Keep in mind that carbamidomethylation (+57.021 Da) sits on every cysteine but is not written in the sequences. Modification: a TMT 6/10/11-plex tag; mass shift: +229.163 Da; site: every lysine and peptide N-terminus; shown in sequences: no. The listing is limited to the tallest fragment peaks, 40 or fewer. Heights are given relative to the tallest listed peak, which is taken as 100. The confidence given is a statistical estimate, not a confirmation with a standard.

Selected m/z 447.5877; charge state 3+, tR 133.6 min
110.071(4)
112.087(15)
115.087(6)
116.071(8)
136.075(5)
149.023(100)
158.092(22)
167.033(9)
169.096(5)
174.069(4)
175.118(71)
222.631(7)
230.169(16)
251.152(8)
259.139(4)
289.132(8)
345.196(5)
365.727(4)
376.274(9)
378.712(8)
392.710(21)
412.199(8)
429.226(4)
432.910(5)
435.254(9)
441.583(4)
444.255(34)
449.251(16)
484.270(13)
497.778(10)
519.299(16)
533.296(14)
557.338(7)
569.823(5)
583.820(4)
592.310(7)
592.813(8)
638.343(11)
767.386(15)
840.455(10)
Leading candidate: DRPGELPATR [99%]
Mods: only the fixed ones
Molecular formula: C54[13C]4H98N17[15N]O18
Mass error: +0.1 ppm
Intensity explained: 58%
Backbone bonds with an ion: 7 of 9
Protein: Uncharacterized protein (CHLRE_04g224250v5, A0A2K3DUG8)
Precursor neutral mass: 1339.741 Da
Peak annotations:
imm(R-NH3) 112.087
y1-NH3 158.092
internal PA 169.096
y1 175.118
y4²⁺ 222.631
whole tag 230.169
b2²⁺ 251.152
y2-NH3 259.139
b1 345.196
b5²⁺ 392.710
parent-H2O³⁺ 441.583
y4 444.255
b6²⁺ 449.251
b2-NH3 484.270
b7²⁺ 497.778
b8²⁺ 533.296
y5 557.338
b9²⁺ 583.820
b4-NH3 638.343
b5-NH3 767.386
y8 840.455

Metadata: In terms of species, the sample is from Chlamydomonas reinhardtii. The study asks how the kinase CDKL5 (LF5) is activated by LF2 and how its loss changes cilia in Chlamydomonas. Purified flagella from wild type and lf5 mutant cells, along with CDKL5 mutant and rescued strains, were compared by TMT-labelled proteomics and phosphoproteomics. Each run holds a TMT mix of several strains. Sample conditions: method: TMT 6-plex, Q Exactive Plus. For digestion, trypsin was used. The spectra were recorded with HCD fragmentation.